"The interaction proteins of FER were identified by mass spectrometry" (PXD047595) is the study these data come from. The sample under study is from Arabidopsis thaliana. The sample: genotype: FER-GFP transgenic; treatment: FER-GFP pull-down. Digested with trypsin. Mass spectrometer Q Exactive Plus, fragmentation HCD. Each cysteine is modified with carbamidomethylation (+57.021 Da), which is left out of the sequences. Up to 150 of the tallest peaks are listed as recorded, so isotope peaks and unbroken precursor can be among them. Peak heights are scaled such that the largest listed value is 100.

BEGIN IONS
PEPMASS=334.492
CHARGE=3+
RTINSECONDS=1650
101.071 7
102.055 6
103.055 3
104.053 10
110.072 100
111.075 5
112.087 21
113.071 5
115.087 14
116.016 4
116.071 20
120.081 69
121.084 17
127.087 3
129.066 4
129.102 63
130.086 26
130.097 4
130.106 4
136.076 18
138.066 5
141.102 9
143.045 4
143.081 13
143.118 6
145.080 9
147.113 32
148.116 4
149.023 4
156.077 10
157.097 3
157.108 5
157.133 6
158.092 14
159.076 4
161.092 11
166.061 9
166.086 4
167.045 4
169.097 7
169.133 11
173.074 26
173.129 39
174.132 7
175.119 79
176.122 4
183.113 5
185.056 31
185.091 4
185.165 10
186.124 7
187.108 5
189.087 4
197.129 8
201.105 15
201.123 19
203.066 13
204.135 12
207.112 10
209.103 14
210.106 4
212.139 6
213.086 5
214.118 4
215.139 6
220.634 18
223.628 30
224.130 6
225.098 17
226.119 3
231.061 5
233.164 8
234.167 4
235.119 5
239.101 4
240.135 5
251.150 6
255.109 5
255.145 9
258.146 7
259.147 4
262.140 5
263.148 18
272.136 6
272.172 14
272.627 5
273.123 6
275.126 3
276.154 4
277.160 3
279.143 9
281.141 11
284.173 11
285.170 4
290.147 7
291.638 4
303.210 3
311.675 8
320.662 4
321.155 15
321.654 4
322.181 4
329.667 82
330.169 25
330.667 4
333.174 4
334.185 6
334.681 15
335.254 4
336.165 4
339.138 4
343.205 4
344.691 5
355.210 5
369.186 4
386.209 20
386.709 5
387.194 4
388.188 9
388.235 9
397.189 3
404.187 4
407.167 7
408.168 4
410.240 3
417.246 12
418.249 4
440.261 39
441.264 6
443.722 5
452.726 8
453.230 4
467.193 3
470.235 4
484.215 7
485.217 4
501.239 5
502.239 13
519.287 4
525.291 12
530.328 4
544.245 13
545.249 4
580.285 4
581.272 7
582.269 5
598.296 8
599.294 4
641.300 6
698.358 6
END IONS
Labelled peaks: 175.119 is y1 +R, 290.147 is y2 +D, 223.628 is y3^2 +R, 281.141 is y4^2 +D, 329.667 is y5^2 +P, 386.209 is y6^2 +L, 443.722 is y7^2 +D, 231.061 is b2 +DD, 157.108 is y1-18, 158.092 is y1-17, 272.136 is y2-18, 273.123 is y2-17, 544.245 is y4-17, 272.627 is y4-17^2, 641.300 is y5-17, 320.662 is y5-18^2, 321.155 is y5-17^2, 203.066 is a2, 501.239 is precursor^2, 369.186 is int PDR, 484.215 is int PDRD, 112.087 is immonium R-17, 176.122 is y1+i, 224.130 is y3^2+i, 321.654 is y5-17^2+i, 330.169 is y5^2+i, 330.667 is y5^2+2i, 386.709 is y6^2+i, 485.217 is int PDRD+i, 545.249 is y4-17+i
Likeliest peptide: DDLPDRDR
Conf.: very high
Other possibilities: none found
Modifications: none | Chemical formula: C39H64N14O17 | Explained intensity: 26% | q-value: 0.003 | Order not shown by the fragments: none